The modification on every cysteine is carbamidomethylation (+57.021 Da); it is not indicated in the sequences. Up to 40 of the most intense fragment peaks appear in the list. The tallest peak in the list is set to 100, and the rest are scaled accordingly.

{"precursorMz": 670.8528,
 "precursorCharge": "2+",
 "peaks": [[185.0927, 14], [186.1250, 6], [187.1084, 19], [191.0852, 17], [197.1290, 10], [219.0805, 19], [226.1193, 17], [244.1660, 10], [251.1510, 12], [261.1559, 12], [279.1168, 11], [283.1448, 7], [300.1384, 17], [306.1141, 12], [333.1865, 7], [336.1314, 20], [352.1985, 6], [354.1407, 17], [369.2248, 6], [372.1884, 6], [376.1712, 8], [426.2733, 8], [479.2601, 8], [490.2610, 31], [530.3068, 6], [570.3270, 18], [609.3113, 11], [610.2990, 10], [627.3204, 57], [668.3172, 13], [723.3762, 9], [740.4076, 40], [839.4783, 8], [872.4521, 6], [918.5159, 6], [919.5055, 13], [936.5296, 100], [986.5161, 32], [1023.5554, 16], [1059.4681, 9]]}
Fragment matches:
261.16 y2 +NK
490.26 y4 +TQ
627.32 y5 +H
740.41 y6 +L
839.48 y7 +V
936.53 y8 +P
1023.56 y9 +S
187.11 b2 +VS
372.19 y3-NH3
609.31 y5-H2O
610.30 y5-NH3
723.38 y6-NH3
918.52 y8-H2O
919.51 y8-NH3
300.14 b3-H2O
185.09 int SP
191.09 int SM-CO
197.13 int PV
219.08 int SM
251.15 int LH
306.11 int SMS
352.20 int LHT
Leading candidate: VSMSPVLHTQNK
Confidence in the match: 99%
Mods: none
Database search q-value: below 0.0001
Taxon: Homo sapiens

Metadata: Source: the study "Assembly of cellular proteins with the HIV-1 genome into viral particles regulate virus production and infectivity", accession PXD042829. The sample under study is from Homo sapiens. The sample: strain: SupT1; material: whole-cell lysate; dataset: whole-cell proteome. For digestion, trypsin was used. The data come from Q Exactive. Multiply charged fragments may be listed at their singly charged m/z, since the data were charge-deconvoluted.